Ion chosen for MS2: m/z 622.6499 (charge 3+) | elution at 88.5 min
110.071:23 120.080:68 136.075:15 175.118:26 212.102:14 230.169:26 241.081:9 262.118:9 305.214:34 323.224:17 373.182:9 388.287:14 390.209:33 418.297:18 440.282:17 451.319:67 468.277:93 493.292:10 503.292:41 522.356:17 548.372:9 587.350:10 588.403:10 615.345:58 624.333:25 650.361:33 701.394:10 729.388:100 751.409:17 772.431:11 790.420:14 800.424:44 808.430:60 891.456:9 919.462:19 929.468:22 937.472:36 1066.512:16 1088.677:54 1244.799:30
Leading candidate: (+304.21)-YFNAEEGTFLSQR
Reliability: confident, 99%
Theoretical neutral mass: 1864.9280 Da | Bond coverage: 11 of 12 | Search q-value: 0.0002 | Protein match: WD repeat-containing protein 74 (Wdr74, Q8VCG3) | Location: 69-81 | Organism: Mus musculus | Residues whose order the peaks leave open: S11-Q12
Interpreted peaks: 120.08: F immonium | 136.08: Y immonium | 175.12: y1 | 262.12: internal FN | 305.21: intact tag | 373.18: y3-NH3 | 390.21: y3 | 440.28: a1 | 468.28: b1 | 503.29: y4 | 587.35: a2 | 615.35: b2 | 650.36: y5 | 701.39: a3 | 729.39: b3 | 751.41: y6 | 772.43: a4 | 790.42: y7-H2O | 800.42: b4 | 808.43: y7 | 919.46: y8-H2O | 929.47: b5 | 937.47: y8 | 1066.51: y9

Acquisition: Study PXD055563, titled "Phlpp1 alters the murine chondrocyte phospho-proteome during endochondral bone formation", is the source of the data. Sample: Mus musculus. The study asks whether the phosphatases Phlpp1 and Phlpp2 regulate endochondral ossification and how their loss changes chondrocyte signaling. Chondrocytes from wild type, Phlpp1-/-, Phlpp2-/- and Phlpp1/2 double knockout mice were profiled by TMTpro-multiplexed total and phospho-proteomics, alongside transcriptomics. Cleavage enzyme: trypsin. Acquisition instrument: Orbitrap Fusion Lumos.